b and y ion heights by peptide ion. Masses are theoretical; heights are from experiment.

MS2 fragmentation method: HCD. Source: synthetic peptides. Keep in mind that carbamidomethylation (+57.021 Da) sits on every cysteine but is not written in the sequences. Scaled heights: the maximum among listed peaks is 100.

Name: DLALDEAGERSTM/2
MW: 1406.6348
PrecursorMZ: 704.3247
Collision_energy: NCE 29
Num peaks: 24
150.058 7 y1
229.118 80 b2
251.106 6 y2
300.155 100 b3
338.138 1 y3
413.239 9 b4
494.239 12 y4
528.266 5 b5
535.759 1 b10²⁺
554.751 3 y10²⁺
590.269 1 y11²⁺
623.282 7 y5
657.309 3 b6
680.303 49 y6
728.346 2 b7
751.340 44 y7
785.368 1 b8
880.383 39 y8
995.410 95 y9
1070.511 6 b10
1108.494 43 y10
1157.543 4 b11
1179.531 26 y11
1258.591 4 b12

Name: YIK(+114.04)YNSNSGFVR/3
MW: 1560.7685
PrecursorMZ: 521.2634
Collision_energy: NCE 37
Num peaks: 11
175.119 56 y1
274.187 32 y2
277.155 12 b2
421.256 33 y3
478.277 79 y4
519.293 15 b3
565.309 100 y5
679.352 42 y6
766.384 37 y7
880.427 35 y8
1043.490 19 y9

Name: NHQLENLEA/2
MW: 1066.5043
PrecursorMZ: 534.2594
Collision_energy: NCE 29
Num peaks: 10
219.098 7 y2
252.109 11 b2
311.651 8 b5²⁺
368.672 20 b6²⁺
380.168 14 b3
425.214 13 b7²⁺
493.252 21 b4
622.294 26 b5
736.337 100 b6
849.421 63 b7

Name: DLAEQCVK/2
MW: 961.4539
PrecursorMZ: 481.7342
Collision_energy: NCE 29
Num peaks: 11
147.113 5 y1
229.118 37 b2
246.181 2 y2
300.155 6 b3
367.679 3 y6²⁺
406.212 8 y3
424.221 1 y7²⁺
429.198 2 b4
534.270 15 y4
663.313 29 y5
734.350 100 y6

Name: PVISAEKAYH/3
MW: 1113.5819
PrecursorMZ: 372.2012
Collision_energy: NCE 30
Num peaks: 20
156.077 100 y1
197.128 50 b2
259.640 7 y4²⁺
310.213 14 b3
319.140 39 y2
324.161 3 y5²⁺
359.680 16 y6²⁺
390.177 47 y3
397.245 12 b4
398.732 1 b8²⁺
403.196 67 y7²⁺
459.738 38 y8²⁺
468.282 5 b5
509.272 10 y9²⁺
518.272 30 y4
597.324 2 b6
647.315 17 y5
718.352 21 y6
805.384 74 y7
918.468 5 y8

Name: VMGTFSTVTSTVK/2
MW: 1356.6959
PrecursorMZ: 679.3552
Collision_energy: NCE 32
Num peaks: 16
147.113 8 y1
231.116 48 b2
246.181 5 y2
288.138 28 b3
347.229 7 y3
389.185 8 b4
434.261 18 y4
535.309 30 y5
634.377 18 y6
724.333 1 b7
735.425 25 y7
822.457 61 y8
969.525 51 y9
1070.573 15 y10
1127.594 100 y11
1258.635 11 y12

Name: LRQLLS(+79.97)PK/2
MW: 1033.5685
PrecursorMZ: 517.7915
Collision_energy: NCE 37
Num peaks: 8
147.113 47 y1
244.166 100 y2
256.171 16 b4²⁺
270.192 24 b2
398.251 31 b3
411.164 6 y3
511.335 87 b4
624.419 54 b5

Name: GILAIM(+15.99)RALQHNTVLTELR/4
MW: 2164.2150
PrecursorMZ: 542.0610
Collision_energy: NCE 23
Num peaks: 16
171.113 11 b2
284.197 5 b3
288.203 2 y2
355.234 1 b4
479.266 2 b13³⁺
518.293 7 y4
541.801 47 y9²⁺
566.642 3 y14³⁺
604.337 11 y15³⁺
628.016 38 y16³⁺
631.377 10 y5
662.373 3 y11²⁺
665.710 100 y17³⁺
697.891 3 y12²⁺
718.396 4 b13²⁺
767.930 6 b14²⁺

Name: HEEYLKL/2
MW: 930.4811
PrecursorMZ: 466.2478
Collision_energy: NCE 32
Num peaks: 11
132.102 54 y1
260.197 70 y2
267.109 100 b2
373.281 9 y3
396.151 92 b3
400.701 31 b6²⁺
536.344 9 y4
559.215 66 b4
665.387 22 y5
672.299 30 b5
800.394 14 b6

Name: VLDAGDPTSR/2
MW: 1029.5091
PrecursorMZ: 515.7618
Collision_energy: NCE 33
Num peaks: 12
175.119 3 y1
213.160 28 b2
262.151 1 y2
328.187 19 b3
399.224 1 b4
460.251 100 y4
466.228 1 y9²⁺
575.278 4 y5
632.300 20 y6
703.337 27 y7
818.364 78 y8
931.448 8 y9

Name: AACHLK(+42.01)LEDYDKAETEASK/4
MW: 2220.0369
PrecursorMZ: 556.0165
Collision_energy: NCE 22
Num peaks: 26
143.081 10 b2
305.182 2 y3
362.184 21 b6²⁺
418.726 12 b7²⁺
432.227 1 y8²⁺
462.540 1 y12³⁺
483.247 7 b8²⁺
489.741 2 y9²⁺
496.238 1 b12³⁺
500.235 7 y13³⁺
535.272 3 y5
540.761 5 b9²⁺
553.255 1 b5
556.937 4 y14³⁺
571.272 12 y10²⁺
594.632 6 y15³⁺
628.786 28 y11²⁺
640.318 8 y16³⁺
693.307 34 y12²⁺
693.661 100 y17³⁺
717.341 32 y18³⁺
723.361 11 b6
735.352 3 y7
749.849 32 y13²⁺
834.902 1 y14²⁺
836.445 3 b7